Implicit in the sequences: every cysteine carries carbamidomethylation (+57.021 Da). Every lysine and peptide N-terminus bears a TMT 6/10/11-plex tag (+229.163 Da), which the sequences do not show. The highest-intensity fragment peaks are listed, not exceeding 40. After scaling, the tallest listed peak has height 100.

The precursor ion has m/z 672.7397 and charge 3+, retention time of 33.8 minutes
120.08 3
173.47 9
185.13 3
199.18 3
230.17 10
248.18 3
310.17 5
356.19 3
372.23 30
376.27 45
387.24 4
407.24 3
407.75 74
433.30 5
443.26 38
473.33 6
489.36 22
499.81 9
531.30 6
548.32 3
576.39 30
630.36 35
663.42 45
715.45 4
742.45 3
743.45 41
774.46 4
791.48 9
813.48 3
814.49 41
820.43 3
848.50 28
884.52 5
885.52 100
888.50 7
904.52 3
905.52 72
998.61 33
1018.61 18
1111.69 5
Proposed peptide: ETAVLAALLGGQSSIK
Probability: 99%
Other candidates: -
Chemical formula: C84[13C]8H160N20[15N]2O27
Calculated mass: 2015.2032 Da
Mass error: -3.0 ppm
Cleavages seen: 13 of 15
Organism: Chaetomium thermophilum
Neutral mass: 2015.197 Da
Peptide ends: one end was not made by the enzyme
Order not shown by the fragments: E1-A3
Fragment matches:
m/z 376.27: y1
m/z 489.36: y2
m/z 576.39: y3
m/z 663.42: y4
m/z 791.48: y5
m/z 848.50: y6
m/z 905.52: y7
m/z 1018.61: y8
m/z 531.30: b3
m/z 630.36: b4
m/z 743.45: b5
m/z 814.49: b6
m/z 885.52: b7
m/z 998.61: b8
m/z 1111.69: b9
m/z 774.46: y5-NH3
m/z 387.24: y5-H2O^2
m/z 888.50: y7-NH3
m/z 185.13: int. LA
m/z 356.19: int. LGGQ
m/z 230.17: cleaved tag

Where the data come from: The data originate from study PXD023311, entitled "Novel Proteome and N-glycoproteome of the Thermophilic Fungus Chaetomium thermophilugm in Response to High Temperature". Sample origin: Thermochaetoides thermophila. Recorded for this sample: strain: CGMCC 3.17990; material: mycelium; medium: CCM medium; time: 3 days growth; temperature: 30, 50 and 55 °C mixed in one TMT set; fraction: 4. Digestion: trypsin. How were the spectra acquired? On Q Exactive Plus, using HCD.